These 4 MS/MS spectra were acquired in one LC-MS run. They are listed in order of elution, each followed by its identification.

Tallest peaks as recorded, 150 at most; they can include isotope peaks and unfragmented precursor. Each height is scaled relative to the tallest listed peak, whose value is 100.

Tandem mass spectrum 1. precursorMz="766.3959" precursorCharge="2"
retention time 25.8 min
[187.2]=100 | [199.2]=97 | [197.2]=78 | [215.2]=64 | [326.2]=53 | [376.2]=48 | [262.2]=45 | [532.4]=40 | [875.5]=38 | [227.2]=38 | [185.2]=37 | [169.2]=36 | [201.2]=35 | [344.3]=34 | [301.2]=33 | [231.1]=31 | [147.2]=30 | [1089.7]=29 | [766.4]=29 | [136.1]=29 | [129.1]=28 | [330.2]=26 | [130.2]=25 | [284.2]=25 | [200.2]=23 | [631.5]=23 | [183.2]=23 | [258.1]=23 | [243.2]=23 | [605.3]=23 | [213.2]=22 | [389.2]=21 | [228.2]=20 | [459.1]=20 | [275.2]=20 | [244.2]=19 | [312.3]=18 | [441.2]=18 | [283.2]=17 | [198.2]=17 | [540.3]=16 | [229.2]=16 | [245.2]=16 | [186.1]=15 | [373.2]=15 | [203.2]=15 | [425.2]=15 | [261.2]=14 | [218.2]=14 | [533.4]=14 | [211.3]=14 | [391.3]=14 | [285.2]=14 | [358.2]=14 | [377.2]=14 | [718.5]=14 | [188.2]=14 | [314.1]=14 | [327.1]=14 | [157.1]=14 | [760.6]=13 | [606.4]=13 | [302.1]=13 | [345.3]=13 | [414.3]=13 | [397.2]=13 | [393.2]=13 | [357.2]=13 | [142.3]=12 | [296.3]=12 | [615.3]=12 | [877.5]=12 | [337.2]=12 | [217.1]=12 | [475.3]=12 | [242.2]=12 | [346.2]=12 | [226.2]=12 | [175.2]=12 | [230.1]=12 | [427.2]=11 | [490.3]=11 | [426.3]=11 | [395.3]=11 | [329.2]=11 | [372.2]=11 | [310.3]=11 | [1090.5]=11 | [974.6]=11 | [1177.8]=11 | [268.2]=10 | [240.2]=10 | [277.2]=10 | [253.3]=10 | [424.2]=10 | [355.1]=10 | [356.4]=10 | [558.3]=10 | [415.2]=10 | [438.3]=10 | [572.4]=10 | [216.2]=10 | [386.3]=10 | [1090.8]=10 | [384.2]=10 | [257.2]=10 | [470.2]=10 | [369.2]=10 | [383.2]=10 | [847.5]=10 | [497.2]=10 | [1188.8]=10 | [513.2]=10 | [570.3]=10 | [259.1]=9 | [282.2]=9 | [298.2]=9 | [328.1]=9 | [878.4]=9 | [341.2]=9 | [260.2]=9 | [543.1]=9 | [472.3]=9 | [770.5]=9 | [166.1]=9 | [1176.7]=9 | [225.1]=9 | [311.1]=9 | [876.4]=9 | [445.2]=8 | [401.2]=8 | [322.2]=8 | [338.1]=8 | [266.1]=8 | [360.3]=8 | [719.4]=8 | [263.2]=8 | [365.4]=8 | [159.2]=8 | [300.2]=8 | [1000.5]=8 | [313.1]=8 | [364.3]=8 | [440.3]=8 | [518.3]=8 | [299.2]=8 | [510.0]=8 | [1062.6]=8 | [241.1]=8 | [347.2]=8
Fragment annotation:
129.1	y1-H2O
147.2	y1
187.2	a2
197.2	b2-H2O
201.2	y2-NH3
215.2	b2
218.2	y2
257.2	y3-H2O
275.2	y3
326.2	b3-H2O
344.3	b3
376.2	y4
377.2	y4+i
475.3	y5
532.4	y6
533.4	y6+i
540.3	b5-H2O
558.3	b5
631.5	y7
760.6	y8
875.5	y9
876.4	y9+i
974.6	y10
1000.5	b9
1089.7	y11
Best hit: LTEVDVDEVGVTGAK
Match confidence: confident, 99%

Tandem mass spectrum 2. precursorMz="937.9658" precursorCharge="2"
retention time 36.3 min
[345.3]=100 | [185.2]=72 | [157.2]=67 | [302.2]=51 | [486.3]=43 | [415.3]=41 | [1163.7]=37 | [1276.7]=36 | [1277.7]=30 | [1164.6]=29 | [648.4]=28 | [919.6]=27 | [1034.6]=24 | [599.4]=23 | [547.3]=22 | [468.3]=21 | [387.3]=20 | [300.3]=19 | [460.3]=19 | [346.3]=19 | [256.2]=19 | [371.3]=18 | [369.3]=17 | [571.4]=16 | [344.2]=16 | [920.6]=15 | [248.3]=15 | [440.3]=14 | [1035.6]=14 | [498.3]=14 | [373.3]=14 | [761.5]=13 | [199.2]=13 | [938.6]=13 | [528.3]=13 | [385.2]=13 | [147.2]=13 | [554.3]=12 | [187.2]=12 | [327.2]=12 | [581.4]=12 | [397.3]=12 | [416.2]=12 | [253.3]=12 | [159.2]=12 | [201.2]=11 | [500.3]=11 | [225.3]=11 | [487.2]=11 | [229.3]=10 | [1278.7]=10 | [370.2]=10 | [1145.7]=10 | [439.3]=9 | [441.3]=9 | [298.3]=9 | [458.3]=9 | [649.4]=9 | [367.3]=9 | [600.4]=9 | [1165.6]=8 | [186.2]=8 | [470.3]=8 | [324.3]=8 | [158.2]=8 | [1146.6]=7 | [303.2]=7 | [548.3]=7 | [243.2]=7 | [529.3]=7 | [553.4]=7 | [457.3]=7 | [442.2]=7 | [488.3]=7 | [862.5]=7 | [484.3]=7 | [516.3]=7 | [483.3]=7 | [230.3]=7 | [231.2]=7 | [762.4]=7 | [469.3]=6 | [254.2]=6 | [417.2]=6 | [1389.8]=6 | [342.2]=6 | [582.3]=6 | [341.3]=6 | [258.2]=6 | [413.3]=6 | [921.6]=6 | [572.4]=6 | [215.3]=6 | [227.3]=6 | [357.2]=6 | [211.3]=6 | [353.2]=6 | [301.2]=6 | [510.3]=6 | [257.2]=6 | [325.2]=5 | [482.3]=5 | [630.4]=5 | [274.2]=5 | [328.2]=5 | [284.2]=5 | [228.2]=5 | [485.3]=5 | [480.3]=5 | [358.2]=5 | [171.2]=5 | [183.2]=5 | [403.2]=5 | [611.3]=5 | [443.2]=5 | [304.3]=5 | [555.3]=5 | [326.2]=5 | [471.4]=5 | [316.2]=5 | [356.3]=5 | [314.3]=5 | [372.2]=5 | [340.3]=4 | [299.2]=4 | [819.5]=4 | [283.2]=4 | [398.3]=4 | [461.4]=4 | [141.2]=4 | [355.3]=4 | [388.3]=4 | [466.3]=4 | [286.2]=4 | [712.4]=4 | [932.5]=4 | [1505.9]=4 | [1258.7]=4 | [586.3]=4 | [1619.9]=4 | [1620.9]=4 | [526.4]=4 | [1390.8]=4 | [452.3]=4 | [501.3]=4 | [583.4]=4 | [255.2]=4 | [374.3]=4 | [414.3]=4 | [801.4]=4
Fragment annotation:
147.2	y1
157.2	a2
185.2	b2
248.3	y2
256.2	b3
327.2	y3-H2O
345.3	y3
353.2	b4-H2O
371.3	b4
372.2	b4+i
458.3	a5
460.3	y4
461.4	y4+i
468.3	b5-H2O
469.3	b5-H2O+i
486.3	b5
487.2	b5+i
547.3	y5
548.3	y5+i
571.4	a6
581.4	b6-H2O
599.4	b6
600.4	b6+i
648.4	y6
649.4	y6+i
761.5	y7
762.4	y7+i
862.5	y8
919.6	y9
920.6	y9+i
1034.6	y10
1035.6	y10+i
1163.7	y11
1164.6	y11+i
1258.7	y12-H2O
1276.7	y12
1277.7	y12+i
1389.8	y13
1390.8	y13+i
1619.9	y15
1620.9	y15+i
Best hit: ALADDIIEDGTLTSDPTK
Match confidence: confident, 99%

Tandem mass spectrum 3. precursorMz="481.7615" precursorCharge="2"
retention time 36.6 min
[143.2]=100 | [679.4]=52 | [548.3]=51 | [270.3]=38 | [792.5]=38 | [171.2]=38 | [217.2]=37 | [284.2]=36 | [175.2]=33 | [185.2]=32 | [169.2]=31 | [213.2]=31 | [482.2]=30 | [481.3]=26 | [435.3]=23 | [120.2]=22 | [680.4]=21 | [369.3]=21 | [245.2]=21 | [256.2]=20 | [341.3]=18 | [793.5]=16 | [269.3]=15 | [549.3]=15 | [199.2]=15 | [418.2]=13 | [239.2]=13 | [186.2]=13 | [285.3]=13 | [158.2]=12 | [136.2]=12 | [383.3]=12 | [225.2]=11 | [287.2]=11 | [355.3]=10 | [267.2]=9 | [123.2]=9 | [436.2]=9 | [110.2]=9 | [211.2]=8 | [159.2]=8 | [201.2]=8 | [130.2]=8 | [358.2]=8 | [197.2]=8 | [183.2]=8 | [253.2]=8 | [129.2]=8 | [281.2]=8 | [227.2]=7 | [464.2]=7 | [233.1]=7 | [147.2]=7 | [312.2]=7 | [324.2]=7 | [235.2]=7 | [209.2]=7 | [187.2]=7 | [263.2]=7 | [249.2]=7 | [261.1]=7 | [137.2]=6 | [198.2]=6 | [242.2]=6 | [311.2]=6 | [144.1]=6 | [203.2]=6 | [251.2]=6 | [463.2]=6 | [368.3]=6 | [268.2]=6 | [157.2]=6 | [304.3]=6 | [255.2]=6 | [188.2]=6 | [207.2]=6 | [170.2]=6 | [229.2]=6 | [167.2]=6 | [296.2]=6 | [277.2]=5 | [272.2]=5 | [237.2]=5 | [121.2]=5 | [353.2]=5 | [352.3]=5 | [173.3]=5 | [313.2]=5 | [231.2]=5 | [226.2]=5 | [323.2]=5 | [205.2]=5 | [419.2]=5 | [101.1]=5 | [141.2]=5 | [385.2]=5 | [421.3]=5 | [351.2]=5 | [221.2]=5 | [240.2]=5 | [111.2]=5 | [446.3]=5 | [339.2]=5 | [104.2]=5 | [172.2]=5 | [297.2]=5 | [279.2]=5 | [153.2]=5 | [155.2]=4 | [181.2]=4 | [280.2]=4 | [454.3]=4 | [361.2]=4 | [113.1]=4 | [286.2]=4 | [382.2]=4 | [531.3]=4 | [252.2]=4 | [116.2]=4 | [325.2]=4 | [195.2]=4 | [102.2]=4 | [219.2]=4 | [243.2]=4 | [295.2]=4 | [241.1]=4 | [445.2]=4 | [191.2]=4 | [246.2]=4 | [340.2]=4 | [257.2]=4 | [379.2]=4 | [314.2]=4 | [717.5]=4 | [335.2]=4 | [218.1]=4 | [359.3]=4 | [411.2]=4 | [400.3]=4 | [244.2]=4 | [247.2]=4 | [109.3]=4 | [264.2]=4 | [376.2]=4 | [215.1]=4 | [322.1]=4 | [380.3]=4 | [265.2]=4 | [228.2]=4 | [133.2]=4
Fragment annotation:
104.2	immonium M
143.2	a2
158.2	y1-NH3
171.2	b2
175.2	y1
256.2	a3
284.2	b3
287.2	y2-NH3
304.3	y2
418.2	y3-NH3
419.2	y3-NH3+i
435.3	y3
436.2	y3+i
548.3	y4
549.3	y4+i
679.4	y5
680.4	y5+i
792.5	y6
793.5	y6+i
Best hit: GILMLMER
Match confidence: confident, 99%

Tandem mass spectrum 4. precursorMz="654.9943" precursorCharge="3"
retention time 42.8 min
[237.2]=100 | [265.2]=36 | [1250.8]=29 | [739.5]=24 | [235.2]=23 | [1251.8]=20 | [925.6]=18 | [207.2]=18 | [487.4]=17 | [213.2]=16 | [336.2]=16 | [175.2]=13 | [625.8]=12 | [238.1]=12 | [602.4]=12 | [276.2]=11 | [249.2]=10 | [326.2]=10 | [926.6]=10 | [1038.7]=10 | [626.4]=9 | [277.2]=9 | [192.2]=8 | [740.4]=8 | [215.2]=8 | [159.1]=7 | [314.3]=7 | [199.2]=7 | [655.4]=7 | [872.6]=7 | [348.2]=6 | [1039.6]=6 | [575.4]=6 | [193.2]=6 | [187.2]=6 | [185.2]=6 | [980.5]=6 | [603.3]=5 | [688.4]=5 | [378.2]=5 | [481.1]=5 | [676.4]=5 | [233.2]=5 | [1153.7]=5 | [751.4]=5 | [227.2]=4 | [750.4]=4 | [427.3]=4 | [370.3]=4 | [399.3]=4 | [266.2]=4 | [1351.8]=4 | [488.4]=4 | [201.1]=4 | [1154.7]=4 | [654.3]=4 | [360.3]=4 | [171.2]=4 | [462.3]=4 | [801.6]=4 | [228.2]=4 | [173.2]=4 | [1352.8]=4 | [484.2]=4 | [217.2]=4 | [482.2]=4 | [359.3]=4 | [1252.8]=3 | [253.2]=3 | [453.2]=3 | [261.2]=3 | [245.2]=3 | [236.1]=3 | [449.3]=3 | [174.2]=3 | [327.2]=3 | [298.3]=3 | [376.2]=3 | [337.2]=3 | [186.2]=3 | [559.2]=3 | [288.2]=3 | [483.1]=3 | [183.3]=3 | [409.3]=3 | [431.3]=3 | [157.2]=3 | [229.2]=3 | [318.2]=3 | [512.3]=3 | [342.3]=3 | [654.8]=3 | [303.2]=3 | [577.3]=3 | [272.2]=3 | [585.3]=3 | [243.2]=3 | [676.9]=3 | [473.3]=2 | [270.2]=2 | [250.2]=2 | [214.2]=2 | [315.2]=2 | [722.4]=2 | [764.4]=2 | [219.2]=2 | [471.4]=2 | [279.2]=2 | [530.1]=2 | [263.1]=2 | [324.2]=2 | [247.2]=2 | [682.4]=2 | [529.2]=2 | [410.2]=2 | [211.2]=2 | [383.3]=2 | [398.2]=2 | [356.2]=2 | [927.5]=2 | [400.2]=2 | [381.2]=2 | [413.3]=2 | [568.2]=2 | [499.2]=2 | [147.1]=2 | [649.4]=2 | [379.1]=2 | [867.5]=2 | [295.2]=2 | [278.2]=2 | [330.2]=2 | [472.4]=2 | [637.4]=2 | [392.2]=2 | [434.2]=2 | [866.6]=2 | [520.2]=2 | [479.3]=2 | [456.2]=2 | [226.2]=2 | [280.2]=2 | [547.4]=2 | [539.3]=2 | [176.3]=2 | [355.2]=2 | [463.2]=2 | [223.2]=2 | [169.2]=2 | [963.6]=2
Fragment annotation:
159.1	immonium W
175.2	y1
237.2	a2
247.2	b2-H2O
265.2	b2
288.2	y2
318.2	b3-H2O
336.2	b3
359.3	y3
487.4	y4
488.4	y4+i
602.4	y5
603.3	y5+i
625.8	y10^2
739.5	y6
740.4	y6+i
925.6	y7 or b8
1038.7	y8 or b9
1153.7	y9
1154.7	y9+i
1250.8	y10
1251.8	y10+i
1351.8	y11
1352.8	y11+i
Best hit: TYAYLTPDLWHDQALR
Match confidence: confident, 99%

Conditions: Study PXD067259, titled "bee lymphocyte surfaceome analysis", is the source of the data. Organism: Apis mellifera. Recorded for this sample: material: hemocytes; extract: cell-surface tryptic shaving peptides. Proteins were cut into peptides with trypsin. Which instrument and fragmentation? Orbitrap Exploris 240 and HCD. Fragments were measured at unit resolution, so match them within 0.5 m/z.